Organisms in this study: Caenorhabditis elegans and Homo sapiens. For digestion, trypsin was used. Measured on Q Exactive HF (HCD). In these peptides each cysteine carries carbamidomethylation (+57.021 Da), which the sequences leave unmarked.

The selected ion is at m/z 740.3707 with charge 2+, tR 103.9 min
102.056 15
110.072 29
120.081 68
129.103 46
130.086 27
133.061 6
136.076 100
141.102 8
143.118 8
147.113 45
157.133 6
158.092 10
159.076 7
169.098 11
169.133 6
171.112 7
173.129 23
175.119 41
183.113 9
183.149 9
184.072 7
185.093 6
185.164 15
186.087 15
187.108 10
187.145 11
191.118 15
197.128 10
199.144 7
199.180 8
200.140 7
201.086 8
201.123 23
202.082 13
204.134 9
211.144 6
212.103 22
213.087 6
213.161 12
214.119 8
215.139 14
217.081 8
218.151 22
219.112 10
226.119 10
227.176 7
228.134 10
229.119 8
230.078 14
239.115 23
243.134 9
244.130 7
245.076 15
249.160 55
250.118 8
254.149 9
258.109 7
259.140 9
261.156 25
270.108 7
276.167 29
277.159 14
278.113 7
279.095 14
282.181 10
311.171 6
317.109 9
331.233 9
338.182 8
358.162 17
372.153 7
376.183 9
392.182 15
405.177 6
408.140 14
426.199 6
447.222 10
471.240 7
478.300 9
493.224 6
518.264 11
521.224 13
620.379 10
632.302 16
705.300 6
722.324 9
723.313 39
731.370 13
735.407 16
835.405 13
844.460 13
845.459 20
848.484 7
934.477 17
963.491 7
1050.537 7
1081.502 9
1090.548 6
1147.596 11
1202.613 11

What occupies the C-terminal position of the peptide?
The residue is lysine (K).

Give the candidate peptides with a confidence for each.
LSNDSDIDAAFIAK - near certain, 99%

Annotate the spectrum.
imm. F 120.081
y1-18 129.103
y1-17 130.086
y1 147.113
a2 173.129
b2-18 183.113
y2-18 200.140
b2 201.123
y2 218.151
int DAA 258.109
int SND 317.109
y3 331.233
int DAAF 405.177
y4 478.300
y6 620.379
precursor-18^2+ 731.370
y7 735.407
y8 848.484
y10 1050.537
Probable co-eluting peptide: IYDEILVNAADNK [z=2] - y2 261.156, y3 376.183, b3 392.182, y4 447.222, b4 521.224, y6 632.302